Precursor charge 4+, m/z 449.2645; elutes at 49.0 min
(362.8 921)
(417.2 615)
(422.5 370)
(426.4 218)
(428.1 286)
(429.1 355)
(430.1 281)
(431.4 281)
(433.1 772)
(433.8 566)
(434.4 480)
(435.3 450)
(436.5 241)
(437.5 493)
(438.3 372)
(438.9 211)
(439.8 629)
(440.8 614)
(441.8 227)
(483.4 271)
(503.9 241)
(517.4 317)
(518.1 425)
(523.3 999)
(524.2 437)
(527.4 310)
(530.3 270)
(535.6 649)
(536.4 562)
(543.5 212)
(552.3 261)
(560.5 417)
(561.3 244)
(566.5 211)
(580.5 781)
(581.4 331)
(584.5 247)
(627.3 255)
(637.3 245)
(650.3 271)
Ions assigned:
y4: 417.2
y5: 530.3
y6: 627.3
b10²⁺: 584.5
Sequences that fit:
1. ILIRPLYSNPPLNGAR | high
Mods: none
Matched intensity: 8%
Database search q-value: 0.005
Precursor neutral mass: 1793.029 Da
Order taken from the database: I1-P10, N13-R16

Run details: The sample originates from Mus musculus. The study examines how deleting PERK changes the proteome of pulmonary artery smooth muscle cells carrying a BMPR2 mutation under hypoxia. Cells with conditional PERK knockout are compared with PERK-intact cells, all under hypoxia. Experimental condition: material: pulmonary artery smooth muscle cells; genotype: BMPR2 mutant, PERK conditional knockout; treatment: hypoxia. The proteins were cleaved with trypsin. Spectrometer: Orbitrap Fusion ETD. Fragment m/z values are accurate only to about 0.5.